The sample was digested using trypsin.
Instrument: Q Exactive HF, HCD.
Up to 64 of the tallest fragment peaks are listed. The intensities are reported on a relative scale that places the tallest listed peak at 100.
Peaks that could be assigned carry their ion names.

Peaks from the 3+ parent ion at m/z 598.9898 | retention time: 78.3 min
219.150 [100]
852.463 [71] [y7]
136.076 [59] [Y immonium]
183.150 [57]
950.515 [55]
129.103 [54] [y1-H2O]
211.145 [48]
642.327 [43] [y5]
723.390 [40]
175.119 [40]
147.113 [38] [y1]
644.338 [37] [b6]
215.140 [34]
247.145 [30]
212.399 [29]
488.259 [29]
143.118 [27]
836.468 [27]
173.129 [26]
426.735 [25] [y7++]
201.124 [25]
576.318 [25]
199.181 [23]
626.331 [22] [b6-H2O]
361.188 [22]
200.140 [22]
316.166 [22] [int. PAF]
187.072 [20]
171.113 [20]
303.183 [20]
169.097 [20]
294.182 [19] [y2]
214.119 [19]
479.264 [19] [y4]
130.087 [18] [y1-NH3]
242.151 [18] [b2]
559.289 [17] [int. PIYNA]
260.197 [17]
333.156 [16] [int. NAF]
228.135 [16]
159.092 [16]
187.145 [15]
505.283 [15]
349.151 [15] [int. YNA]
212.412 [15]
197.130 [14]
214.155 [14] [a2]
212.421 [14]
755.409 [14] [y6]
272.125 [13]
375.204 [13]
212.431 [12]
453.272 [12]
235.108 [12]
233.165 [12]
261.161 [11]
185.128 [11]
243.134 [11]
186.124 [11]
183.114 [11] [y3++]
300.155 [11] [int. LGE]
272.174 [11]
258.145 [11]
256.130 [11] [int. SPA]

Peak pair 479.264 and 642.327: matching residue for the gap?
A residue mass of 163.063, that of tyrosine (Y), matches the observed gap of 163.063.

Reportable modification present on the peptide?
No modification to report.

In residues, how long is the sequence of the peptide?
Its length is 16 residues.

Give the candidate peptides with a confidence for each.
1. QLSPAFLGEPIYNAFK	99%

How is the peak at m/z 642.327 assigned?
m/z 642.327 is labelled y5, which refers to the last 5 residues (YNAFK), charge 1+.